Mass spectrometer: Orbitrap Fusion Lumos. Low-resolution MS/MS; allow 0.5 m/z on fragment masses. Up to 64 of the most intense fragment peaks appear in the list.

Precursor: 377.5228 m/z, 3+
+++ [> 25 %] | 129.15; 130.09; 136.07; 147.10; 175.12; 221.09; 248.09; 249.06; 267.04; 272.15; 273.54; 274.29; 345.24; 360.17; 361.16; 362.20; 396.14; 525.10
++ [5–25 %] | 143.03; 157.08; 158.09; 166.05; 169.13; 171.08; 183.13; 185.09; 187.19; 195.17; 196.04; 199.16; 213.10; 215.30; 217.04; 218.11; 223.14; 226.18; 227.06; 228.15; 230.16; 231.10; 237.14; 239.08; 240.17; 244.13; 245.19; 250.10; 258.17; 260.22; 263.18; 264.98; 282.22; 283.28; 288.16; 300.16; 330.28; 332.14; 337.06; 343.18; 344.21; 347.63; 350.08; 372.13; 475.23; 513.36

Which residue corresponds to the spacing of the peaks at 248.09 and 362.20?
The gap amounts to 114.11; the matching residue is asparagine (N) at residue mass 114.04.

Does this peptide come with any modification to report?
Modified: yes (oxidation on M4).

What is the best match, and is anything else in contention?
1) EHEM(ox)LLNTK	99%

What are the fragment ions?
y1-H2O 129.15
y1 147.10
a2 239.08
y2 248.09
b2-H2O 249.06
b2 267.04
b4²⁺ 272.15
y3-H2O 344.21
y3 362.20
b3 396.14
y4 475.23